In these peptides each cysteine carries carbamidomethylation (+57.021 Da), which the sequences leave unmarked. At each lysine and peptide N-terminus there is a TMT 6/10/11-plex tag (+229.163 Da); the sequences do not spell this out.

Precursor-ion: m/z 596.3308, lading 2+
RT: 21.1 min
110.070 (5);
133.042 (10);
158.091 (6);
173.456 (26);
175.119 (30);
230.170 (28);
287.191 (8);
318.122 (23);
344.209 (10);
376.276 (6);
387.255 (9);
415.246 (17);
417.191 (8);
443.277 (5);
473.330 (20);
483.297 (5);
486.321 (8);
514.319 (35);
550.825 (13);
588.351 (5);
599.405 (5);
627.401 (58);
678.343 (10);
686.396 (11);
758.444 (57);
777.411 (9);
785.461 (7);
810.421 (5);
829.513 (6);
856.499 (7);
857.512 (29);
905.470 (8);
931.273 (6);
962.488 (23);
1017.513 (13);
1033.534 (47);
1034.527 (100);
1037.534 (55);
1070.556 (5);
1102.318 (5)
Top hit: GGAVLMVCR (near certain, 99%)
Modified residues: only the fixed ones | Formula: C47[13C]4H91N14[15N]O13S2 | Precursor mass error: +0.3 ppm | Cleavages seen: 8 of 8 | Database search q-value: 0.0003 | Order not fixed by the main ion series: none
Assigned peaks:
110.070 (5) (?);
133.042 (10) (imm C(cam));
158.091 (6) (y1-NH3);
173.456 (26) (?);
175.119 (30) (y1);
230.170 (28) (tag ion);
287.191 (8) (b1);
318.122 (23) (y2-NH3);
344.209 (10) (b2);
376.276 (6) (?);
387.255 (9) (a3);
415.246 (17) (b3);
417.191 (8) (y3-NH3);
443.277 (5) (?);
473.330 (20) (?);
483.297 (5) (?);
486.321 (8) (a4);
514.319 (35) (b4);
550.825 (13) (?);
588.351 (5) (?);
599.405 (5) (a5);
627.401 (58) (b5);
678.343 (10) (y5);
686.396 (11) (?);
758.444 (57) (b6);
777.411 (9) (y6);
785.461 (7) (?);
810.421 (5) (?);
829.513 (6) (a7);
856.499 (7) (?);
857.512 (29) (b7);
905.470 (8) (y8);
931.273 (6) (?);
962.488 (23) (?);
1017.513 (13) (?);
1033.534 (47) (?);
1034.527 (100) (?);
1037.534 (55) (?);
1070.556 (5) (?);
1102.318 (5) (?)

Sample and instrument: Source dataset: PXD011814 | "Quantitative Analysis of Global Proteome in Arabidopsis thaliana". The sample was prepared from Arabidopsis thaliana. Recorded for this sample: material: seedling. enzyme=trypsin. Spectra were recorded on Q Exactive using HCD fragmentation.